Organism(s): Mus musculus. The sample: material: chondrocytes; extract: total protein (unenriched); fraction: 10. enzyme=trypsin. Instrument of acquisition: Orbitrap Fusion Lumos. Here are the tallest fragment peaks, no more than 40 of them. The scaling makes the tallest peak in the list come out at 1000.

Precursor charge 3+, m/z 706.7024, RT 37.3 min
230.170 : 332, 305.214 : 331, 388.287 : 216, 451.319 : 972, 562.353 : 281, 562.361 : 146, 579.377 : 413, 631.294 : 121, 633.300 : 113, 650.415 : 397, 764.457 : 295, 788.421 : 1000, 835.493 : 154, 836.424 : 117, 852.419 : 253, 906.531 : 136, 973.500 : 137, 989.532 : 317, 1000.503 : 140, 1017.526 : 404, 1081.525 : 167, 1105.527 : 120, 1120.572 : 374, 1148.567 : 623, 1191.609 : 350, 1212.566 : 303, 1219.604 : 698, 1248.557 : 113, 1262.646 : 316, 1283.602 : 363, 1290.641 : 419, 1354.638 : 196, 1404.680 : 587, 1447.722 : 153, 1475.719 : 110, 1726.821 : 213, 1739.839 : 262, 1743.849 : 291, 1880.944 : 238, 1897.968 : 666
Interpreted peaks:
451.32: y1 +K(+304.21)
579.38: y2 +Q
650.42: y3 +A
764.46: y4 +N
835.49: y5 +A
906.53: y6 +A
852.42: b4
1081.53: b6 +QT
1212.57: b7 +M
1283.60: b8 +A
1354.64: b9 +A
562.35: y2-NH3
788.42: b4-CH4SO
1017.53: b6-CH4SO
1148.57: b7-CH4SO
1219.60: b8-CH4SO
633.30: b8-H2O^2
1290.64: b9-CH4SO
1404.68: b10-CH4SO
1475.72: b11-CH4SO
562.36: a2
305.21: cleaved tag
Likeliest peptide: (+304.21)-REM(+15.99)DQTMAANAQK(+304.21)
Posterior probability: 0.90
Next best: (+304.21)-REMDQTM(+15.99)AANAQK(+304.21), 0.10
Mods: a TMTpro tag on the N-terminus, oxidation on M3 and a TMTpro tag on K13
Theoretical neutral mass: 2117.0855 Da
Precursor error: -0.0 ppm
Matched intensity: 65%
Bonds covered: 8 of 12
Protein's organism: Mus musculus
Observed mass: 2117.085 Da